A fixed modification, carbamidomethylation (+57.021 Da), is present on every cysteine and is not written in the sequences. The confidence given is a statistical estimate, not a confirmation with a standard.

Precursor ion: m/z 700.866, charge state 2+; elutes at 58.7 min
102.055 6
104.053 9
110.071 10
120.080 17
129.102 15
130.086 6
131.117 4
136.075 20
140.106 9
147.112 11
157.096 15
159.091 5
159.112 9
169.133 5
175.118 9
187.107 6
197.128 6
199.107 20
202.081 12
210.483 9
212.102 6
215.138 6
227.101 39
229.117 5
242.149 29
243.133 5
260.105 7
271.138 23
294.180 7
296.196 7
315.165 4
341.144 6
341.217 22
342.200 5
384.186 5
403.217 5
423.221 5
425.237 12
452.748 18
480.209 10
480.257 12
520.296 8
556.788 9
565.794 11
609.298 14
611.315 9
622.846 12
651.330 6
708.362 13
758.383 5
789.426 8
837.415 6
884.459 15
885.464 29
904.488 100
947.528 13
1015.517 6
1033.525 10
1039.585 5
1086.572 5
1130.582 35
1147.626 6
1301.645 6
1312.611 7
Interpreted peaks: 147.112: y1 +K | 294.180: y2 +F | 480.257: y3 +W | 609.298: y4 +E | 708.362: y5 +V | 904.488: y7 +PV | 452.748: y7^2 | 1033.525: y8 +E | 1130.582: y9 +P | 565.794: y9^2 | 1301.645: y11 +GN | 651.330: y11^2 | 157.096: b2 +VG | 271.138: b3 +N | 130.086: y1-NH3 | 789.426: y6-H2O | 1015.517: y8-H2O | 556.788: y9-H2O^2 | 480.209: b5-NH3 | 129.102: a2 | 169.133: internal PV-CO | 197.128: internal PV | 199.107: internal PE-CO | 212.102: internal NP | 227.101: internal PE | 229.117: internal VE | 296.196: internal PVV | 341.144: internal NPE | 423.221: internal PEPV | 425.237: internal EPVV | 611.315: internal PVVEW | 758.383: internal PVVEWF | 102.055: imm E | 120.080: imm F | 159.091: imm W
Putative IDs:
#1 VGNPEPVVEWFK | 99%
Molecular formula: C67H97N15O18; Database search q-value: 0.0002; Source protein: Titin-like isoform X3 (LOC116288075, A0A6P8HDK5); Position in protein: 4539-4550; Precursor neutral mass: 1399.717 Da; Specificity: one end was not made by the enzyme

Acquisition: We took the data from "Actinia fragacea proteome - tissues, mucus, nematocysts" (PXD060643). The biological source of the sample is Actinia fragacea. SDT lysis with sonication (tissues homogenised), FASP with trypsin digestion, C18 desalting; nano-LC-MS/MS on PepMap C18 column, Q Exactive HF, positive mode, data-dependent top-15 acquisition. Sample details: extract: SDT buffer protein extract, trypsin digest. The enzyme used for digestion was trypsin. The peptides were measured on Q Exactive HF.